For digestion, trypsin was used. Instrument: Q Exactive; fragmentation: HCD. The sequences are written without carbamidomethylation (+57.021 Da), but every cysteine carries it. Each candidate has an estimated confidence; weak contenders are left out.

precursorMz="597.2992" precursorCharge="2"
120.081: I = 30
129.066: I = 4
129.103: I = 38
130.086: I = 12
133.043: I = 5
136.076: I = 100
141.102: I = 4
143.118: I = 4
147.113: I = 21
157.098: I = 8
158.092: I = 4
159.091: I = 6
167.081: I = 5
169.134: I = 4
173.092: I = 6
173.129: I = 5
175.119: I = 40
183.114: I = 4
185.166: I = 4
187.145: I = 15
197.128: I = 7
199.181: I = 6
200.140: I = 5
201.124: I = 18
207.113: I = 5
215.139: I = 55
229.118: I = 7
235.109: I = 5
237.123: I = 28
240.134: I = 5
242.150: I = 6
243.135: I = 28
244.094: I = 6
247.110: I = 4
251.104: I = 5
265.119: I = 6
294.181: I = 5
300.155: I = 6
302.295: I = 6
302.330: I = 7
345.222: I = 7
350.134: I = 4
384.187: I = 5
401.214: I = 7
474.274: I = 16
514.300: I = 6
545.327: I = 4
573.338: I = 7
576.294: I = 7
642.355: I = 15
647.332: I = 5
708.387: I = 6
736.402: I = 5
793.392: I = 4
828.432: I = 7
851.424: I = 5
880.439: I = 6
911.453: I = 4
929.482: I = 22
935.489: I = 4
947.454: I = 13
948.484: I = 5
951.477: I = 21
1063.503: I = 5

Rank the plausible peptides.
  TYTWQIPER - near certain, 99%

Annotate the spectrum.
y1 at 175.119; y3 at 401.214; y4 at 514.300; y5 at 642.355; y6 at 828.432; y7 at 929.482; b2 at 265.119; b6 at 793.392; y1-NH3 at 158.092; y3-NH3 at 384.187; b2-H2O at 247.110; a2 at 237.123; immonium Y at 136.076; immonium W at 159.091